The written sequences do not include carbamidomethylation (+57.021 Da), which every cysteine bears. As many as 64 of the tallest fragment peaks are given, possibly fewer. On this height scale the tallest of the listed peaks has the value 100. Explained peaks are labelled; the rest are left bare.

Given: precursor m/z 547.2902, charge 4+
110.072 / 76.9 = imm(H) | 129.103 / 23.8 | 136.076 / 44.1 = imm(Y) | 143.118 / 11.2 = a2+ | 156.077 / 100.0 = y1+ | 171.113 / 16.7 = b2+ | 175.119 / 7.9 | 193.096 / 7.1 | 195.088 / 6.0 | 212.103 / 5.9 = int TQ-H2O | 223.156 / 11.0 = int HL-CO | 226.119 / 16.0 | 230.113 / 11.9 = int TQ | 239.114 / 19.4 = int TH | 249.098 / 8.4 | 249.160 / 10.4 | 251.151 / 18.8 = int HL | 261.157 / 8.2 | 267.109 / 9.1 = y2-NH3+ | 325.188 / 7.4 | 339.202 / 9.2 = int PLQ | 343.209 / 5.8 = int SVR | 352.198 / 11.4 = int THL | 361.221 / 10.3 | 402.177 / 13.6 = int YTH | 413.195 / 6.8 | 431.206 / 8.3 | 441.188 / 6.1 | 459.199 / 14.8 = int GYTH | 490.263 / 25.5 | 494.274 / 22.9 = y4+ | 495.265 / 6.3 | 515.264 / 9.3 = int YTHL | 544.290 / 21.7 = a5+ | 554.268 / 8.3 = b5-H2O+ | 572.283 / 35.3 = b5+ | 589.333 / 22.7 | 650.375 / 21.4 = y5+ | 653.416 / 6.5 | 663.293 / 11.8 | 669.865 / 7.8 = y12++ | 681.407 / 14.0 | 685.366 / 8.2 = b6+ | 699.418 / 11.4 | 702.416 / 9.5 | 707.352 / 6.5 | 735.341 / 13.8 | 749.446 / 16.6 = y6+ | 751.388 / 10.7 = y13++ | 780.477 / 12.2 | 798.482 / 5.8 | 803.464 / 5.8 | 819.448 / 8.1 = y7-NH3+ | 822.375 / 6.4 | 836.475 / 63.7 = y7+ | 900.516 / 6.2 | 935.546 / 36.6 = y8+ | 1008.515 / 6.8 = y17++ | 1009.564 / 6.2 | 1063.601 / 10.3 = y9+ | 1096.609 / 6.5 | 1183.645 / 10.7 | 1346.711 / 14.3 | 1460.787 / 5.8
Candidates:
  LGYTHLYSSTQVSVRPLQH	0.99
Calculated monoisotopic mass: 2185.1280 Da
Share of listed intensity explained: 67%
Backbone bonds with an ion: 11 of 18
From protein: Dolichyl-diphosphooligosaccharide--protein glycosyltransferase 48 kDa subunit (DDOST, P39656)
Position in protein: 397-415
Organism: Homo sapiens
Residues whose order the peaks leave open: L1-G2, Y3-H5, S8-T10, P16-Q18

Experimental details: Derived from Homo sapiens. The method of fragmentation was HCD.